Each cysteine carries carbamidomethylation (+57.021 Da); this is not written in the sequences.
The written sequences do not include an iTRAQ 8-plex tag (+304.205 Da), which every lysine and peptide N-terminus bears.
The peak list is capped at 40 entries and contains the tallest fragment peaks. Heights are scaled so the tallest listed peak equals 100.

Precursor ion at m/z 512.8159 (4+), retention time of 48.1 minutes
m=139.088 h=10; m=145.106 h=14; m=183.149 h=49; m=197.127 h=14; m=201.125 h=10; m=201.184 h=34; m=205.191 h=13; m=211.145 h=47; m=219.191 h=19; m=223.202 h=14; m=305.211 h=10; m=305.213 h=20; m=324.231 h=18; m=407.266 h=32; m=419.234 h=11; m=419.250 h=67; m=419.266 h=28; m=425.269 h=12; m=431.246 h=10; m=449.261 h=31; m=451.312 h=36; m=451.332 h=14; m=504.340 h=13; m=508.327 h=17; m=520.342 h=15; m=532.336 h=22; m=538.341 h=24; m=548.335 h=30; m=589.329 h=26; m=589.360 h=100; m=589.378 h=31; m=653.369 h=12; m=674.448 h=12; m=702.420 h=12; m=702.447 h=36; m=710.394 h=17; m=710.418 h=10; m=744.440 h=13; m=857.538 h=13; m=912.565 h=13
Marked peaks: y1 +K at 451.312, y2 +S at 538.341, y3 +D at 653.369, y4 +G at 710.394, b1 +N at 419.250, b2 +L at 532.336, b3 +G at 589.360, b4 +I at 702.447, b6 +PI at 912.565, y2-H2O at 520.342, a2 at 504.340, precursor-H2O++++ at 508.327, internal PIIT at 425.269, intact tag at 305.211
Suggested sequence: NLGIPIITVLGDSK, 0.99
Calculated monoisotopic mass: 2047.2503 Da | Precursor mass error: -7.7 ppm | Intensity explained: 42% | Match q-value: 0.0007 | Source protein: TOG domain-containing protein (CKAP5, A0ABI7XVF3) | Order not fixed by the main ion series: P5-I6, I7-L10

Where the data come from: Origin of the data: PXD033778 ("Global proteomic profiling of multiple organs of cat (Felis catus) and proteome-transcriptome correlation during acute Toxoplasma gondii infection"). The sample derives from Felis catus. Sample details: time: 7 days post-infection. Protease: trypsin. Mass spectrometer used: TripleTOF 5600.